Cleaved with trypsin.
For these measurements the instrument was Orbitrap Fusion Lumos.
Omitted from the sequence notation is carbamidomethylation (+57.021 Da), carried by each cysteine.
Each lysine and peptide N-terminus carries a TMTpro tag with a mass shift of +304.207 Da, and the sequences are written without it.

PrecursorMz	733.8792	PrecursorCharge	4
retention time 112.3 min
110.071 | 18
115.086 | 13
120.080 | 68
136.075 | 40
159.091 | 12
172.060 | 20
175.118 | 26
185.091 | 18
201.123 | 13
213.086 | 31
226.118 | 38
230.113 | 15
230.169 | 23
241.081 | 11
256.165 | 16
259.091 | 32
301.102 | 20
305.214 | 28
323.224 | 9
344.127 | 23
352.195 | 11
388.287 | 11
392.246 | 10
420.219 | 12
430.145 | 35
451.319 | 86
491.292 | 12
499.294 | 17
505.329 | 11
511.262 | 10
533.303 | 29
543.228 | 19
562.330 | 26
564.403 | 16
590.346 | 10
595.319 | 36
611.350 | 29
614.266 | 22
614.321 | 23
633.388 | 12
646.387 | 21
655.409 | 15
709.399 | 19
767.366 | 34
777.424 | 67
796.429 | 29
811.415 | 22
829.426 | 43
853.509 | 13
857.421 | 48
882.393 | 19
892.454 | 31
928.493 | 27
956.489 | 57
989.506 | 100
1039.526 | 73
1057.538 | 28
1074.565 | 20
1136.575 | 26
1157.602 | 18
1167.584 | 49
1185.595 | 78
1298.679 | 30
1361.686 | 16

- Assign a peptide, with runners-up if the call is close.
  GHN(deam)GWVTQIATTPQFPDMILSASR (high)

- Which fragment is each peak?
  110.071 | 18 immonium H
115.086 | 13 unknown
120.080 | 68 immonium F
136.075 | 40 unknown
159.091 | 12 immonium W
172.060 | 20 unknown
175.118 | 26 y1+
185.091 | 18 int PD-CO
201.123 | 13 int VT
213.086 | 31 int PD
226.118 | 38 int PQ
230.113 | 15 int TQ
230.169 | 23 unknown
241.081 | 11 unknown
256.165 | 16 unknown
259.091 | 32 unknown
301.102 | 20 unknown
305.214 | 28 tag ion
323.224 | 9 unknown
344.127 | 23 int PDM
352.195 | 11 unknown
388.287 | 11 unknown
392.246 | 10 unknown
420.219 | 12 y4+
430.145 | 35 unknown
451.319 | 86 unknown
491.292 | 12 unknown
499.294 | 17 b2+
505.329 | 11 unknown
511.262 | 10 unknown
533.303 | 29 y5+
543.228 | 19 unknown
562.330 | 26 unknown
564.403 | 16 unknown
590.346 | 10 unknown
595.319 | 36 unknown
611.350 | 29 unknown
614.266 | 22 unknown
614.321 | 23 b3+
633.388 | 12 unknown
646.387 | 21 y6+
655.409 | 15 unknown
709.399 | 19 unknown
767.366 | 34 unknown
777.424 | 67 y7+
796.429 | 29 unknown
811.415 | 22 unknown
829.426 | 43 a5+
853.509 | 13 unknown
857.421 | 48 b5+
882.393 | 19 unknown
892.454 | 31 y8+
928.493 | 27 a6+
956.489 | 57 b6+
989.506 | 100 y9+
1039.526 | 73 b7-H2O+
1057.538 | 28 b7+
1074.565 | 20 unknown
1136.575 | 26 y10+
1157.602 | 18 a8+
1167.584 | 49 b8-H2O+
1185.595 | 78 b8+
1298.679 | 30 b9+
1361.686 | 16 y12+

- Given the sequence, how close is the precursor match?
  Error in ppm: +0.1 (calculated m/z 733.8791).

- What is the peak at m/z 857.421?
  m/z 857.421 is identified as b5+, representing the first 5 residues (GHNGW), charge 1+.

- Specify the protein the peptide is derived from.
  Small ribosomal subunit protein RACK1 (Rack1, P68040), residues 13 to 36.